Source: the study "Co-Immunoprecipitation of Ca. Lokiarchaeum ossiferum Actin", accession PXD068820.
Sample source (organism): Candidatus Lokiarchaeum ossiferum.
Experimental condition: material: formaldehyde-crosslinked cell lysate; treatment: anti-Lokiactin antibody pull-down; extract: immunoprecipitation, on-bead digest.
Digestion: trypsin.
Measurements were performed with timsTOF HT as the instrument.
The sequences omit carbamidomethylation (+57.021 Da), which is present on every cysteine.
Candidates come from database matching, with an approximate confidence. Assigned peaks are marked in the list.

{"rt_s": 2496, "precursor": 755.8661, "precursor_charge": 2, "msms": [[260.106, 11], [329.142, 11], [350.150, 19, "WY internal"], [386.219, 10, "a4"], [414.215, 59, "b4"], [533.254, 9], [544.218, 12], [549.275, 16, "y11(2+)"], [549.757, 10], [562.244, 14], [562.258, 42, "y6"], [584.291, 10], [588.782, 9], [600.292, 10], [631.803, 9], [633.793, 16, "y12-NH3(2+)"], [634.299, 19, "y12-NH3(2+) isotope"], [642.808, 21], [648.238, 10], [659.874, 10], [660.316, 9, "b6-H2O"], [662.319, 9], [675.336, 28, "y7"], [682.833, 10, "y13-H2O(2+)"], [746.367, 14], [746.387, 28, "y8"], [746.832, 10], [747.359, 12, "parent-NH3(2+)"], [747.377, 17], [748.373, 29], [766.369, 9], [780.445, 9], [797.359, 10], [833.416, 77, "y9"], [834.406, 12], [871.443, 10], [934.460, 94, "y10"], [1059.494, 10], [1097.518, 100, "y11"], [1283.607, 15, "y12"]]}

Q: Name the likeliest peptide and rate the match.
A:
* AGVWYTSAIDGGSAR, probability 99%